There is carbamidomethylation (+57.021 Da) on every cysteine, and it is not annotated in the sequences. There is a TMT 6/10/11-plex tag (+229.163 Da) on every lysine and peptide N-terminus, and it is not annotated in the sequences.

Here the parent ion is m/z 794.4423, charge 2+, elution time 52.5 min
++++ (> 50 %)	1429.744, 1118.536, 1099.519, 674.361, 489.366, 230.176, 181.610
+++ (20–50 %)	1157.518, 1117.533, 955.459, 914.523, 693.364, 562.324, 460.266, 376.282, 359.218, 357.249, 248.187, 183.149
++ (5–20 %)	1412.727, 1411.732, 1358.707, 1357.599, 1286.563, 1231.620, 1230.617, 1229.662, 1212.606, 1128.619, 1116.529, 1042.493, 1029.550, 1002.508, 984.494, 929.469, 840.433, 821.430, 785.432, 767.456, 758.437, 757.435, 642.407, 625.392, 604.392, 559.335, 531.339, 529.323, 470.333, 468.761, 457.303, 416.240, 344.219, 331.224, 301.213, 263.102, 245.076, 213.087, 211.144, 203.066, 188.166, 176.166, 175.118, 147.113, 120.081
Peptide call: ETVDFYDLK
P(correct): 99%
Formula: C68[13C]8H116N12[15N]2O22
Theoretical neutral mass: 1586.8598 Da
Bonds covered: 8 of 8
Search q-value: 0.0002
From protein: Phenylalanine--tRNA ligase beta subunit (pheT, Q8XE32)
Species: Escherichia coli
Neutral mass: 1586.870 Da
Order not fixed by the main ion series: none
Fragment matches: 120.081 immonium F, 331.224 a1, 359.218 b1, 376.282 y1, 460.266 b2, 489.366 y2, 531.339 a3, 559.335 b3, 604.392 y3, 674.361 b4, 767.456 y4, 785.432 precursor-H2O^2+, 821.430 b5, 914.523 y5, 984.494 b6, 1029.550 y6, 1099.519 b7, 1128.619 y7, 1212.606 b8, 1229.662 y8

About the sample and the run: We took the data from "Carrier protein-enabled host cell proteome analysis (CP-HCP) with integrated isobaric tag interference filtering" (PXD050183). The material is from Escherichia coli. DH5-alpha E. coli grown in LB, lysed, trypsin-digested, TMT-labelled and multiplexed with varying carrier proteome and BSA; analysed on Orbitrap Fusion by data-dependent MS2 or SPS-MS3 with real-time search. Sample conditions: strain: DH5-alpha; material: cell lysate digest; medium: LB broth. Enzyme used for proteolysis: trypsin. MS2 spectra: HCD, acquired on Orbitrap Fusion.